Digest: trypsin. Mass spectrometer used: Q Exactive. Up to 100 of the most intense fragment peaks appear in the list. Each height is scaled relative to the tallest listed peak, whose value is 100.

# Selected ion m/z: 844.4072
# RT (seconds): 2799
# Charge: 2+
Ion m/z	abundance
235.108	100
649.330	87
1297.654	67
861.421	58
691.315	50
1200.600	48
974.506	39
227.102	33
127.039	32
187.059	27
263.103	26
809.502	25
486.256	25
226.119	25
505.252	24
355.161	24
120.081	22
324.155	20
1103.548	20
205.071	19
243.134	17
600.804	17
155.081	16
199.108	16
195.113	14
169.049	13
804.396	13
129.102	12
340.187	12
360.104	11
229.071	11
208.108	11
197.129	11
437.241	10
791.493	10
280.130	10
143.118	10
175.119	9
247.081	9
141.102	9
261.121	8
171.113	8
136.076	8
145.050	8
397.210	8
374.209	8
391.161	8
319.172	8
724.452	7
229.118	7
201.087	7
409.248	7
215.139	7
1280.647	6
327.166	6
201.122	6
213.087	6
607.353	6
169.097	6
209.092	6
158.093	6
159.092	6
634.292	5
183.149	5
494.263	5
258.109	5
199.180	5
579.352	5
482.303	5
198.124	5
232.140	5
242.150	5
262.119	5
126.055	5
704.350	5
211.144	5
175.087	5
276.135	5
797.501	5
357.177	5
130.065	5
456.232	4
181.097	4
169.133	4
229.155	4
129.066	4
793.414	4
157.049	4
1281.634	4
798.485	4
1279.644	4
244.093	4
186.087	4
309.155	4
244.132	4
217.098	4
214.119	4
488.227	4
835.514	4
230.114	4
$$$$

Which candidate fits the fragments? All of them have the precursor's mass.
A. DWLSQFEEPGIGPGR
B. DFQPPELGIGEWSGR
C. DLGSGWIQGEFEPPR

DFQPPELGIGEWSGR, candidate B.

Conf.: almost certain, 99%
Annotated peaks: 175.119 -> y1 | 232.140 -> y2 | 319.172 -> y3 | 505.252 -> y4 | 634.292 -> y5 | 691.315 -> y6 | 804.396 -> y7 | 861.421 -> y8 | 974.506 -> y9 | 1103.548 -> y10 | 1200.600 -> y11 | 600.804 -> y11^2 | 1297.654 -> y12 | 649.330 -> y12^2 | 263.103 -> b2 | 391.161 -> b3 | 158.093 -> y1-17 | 488.227 -> y4-17 | 1279.644 -> y12-18 | 704.350 -> y13-18^2 | 235.108 -> a2 | 143.118 -> int. LG-28 | 171.113 -> int. LG | 195.113 -> int. PP | 198.124 -> int. QP-28 | 199.108 -> int. PE-28 | 209.092 -> int. PE-18 | 215.139 -> int. EL-28 | 226.119 -> int. QP | 227.102 -> int. PE | 243.134 -> int. EL | 276.135 -> int. FQ | 324.155 -> int. PPE | 340.187 -> int. PEL | 357.177 -> int. GIGE | 397.210 -> int. PELG | 437.241 -> int. PPEL | 494.263 -> int. PPELG | 120.081 -> immonium F | 159.092 -> immonium W